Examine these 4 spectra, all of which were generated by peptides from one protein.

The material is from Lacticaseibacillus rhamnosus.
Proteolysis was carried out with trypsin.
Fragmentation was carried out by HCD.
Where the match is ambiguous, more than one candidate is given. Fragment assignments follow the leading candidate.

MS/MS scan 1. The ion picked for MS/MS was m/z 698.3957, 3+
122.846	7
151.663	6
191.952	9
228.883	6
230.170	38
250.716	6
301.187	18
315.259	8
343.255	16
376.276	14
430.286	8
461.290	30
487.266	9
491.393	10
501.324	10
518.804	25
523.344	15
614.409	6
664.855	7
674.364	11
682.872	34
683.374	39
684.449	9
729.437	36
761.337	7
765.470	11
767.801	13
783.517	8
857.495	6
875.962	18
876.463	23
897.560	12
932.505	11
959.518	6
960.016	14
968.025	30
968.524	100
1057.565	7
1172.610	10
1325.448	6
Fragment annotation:
- cleaved tag, 230.170
- a1, 315.259
- b1, 343.255
- y1, 376.276
- b2, 430.286
- y5(2+), 461.290
- b3, 501.324
- y6(2+), 518.804
- y2, 523.344
- b4, 614.409
- b10(2+), 664.855
- y9-NH3(2+), 674.364
- y9(2+), 682.872
- y9(2+) isotope, 683.374
- b5, 729.437
- y4, 765.470
- b6, 857.495
- y13(2+), 875.962
- y13(2+) isotope, 876.463
- b8, 1057.565
- b9, 1172.610
Best hit: (+229.16)-LSAIDQAEDRELFK(+229.16) (confidence 0.99)

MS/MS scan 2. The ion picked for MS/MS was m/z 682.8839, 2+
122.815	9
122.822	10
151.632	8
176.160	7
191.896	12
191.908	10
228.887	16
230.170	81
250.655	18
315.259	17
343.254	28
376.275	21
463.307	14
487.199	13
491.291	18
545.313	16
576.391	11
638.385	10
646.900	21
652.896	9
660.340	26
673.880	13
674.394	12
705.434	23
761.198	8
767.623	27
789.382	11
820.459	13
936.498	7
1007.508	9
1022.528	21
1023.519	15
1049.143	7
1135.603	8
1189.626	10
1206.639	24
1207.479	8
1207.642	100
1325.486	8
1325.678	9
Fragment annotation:
- cleaved tag, 230.170
- a1, 315.259
- b1, 343.254
- y1, 376.275
- y2, 463.307
- b3, 545.313
- y3, 576.391
- b4, 660.340
- prec-H2O(2+), 673.880
- y4, 705.434
- b5, 789.382
- y5, 820.459
- y7, 1022.528
Best hit: (+229.16)-LSDDELSK(+229.16) (confidence 0.90)

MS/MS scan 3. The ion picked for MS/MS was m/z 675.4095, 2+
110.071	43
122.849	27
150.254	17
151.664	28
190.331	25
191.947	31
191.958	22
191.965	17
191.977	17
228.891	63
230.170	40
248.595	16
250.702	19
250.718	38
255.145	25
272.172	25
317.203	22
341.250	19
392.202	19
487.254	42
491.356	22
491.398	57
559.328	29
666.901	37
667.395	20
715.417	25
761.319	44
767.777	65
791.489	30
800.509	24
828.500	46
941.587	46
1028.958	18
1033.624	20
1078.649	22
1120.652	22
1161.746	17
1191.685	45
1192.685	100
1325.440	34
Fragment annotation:
- imm(H), 110.071
- cleaved tag, 230.170
- y2-NH3, 255.145
- y2, 272.172
- b1, 317.203
- y3-NH3, 392.202
- b3, 559.328
- prec-NH3(2+), 666.901
- b5, 715.417
- y7, 791.489
- a6, 800.509
- b6, 828.500
- b7, 941.587
- y9, 1033.624
- b8, 1078.649
Best hit: (+229.16)-SLEVGLIHPR (confidence 0.99)

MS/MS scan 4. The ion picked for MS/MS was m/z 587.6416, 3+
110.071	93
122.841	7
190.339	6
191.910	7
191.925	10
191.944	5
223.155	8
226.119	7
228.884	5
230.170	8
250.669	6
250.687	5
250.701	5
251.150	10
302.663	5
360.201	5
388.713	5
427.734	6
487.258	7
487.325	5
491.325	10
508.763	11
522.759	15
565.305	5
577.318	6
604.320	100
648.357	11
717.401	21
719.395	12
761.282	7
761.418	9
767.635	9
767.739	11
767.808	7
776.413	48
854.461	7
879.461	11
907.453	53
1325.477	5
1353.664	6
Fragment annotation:
- imm(H), 110.071
- int(HL-CO), 223.155
- int(PQ), 226.119
- cleaved tag, 230.170
- int(HL), 251.150
- y5(2+), 302.663
- y7(2+), 427.734
- b8(2+), 522.759
- b3, 577.318
- y5, 604.320
- b4, 648.357
- y6, 717.401
- b5, 719.395
- b6, 776.413
- y7, 854.461
- a7, 879.461
- b7, 907.453
Best hit: (+229.16)-AFEAAGMHLPQFGR (confidence 0.99)

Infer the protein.
Carbamoyl phosphate synthase large chain (carB, A0A5P5ZBW6).

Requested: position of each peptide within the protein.
LSAIDQAEDRELFK (120-133), SLEVGLIHPR (399-408), LSDDELSK (415-422), AFEAAGMHLPQFGR (924-937).

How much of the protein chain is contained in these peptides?
They cover 4% of the protein, 46 of its 1060 residues.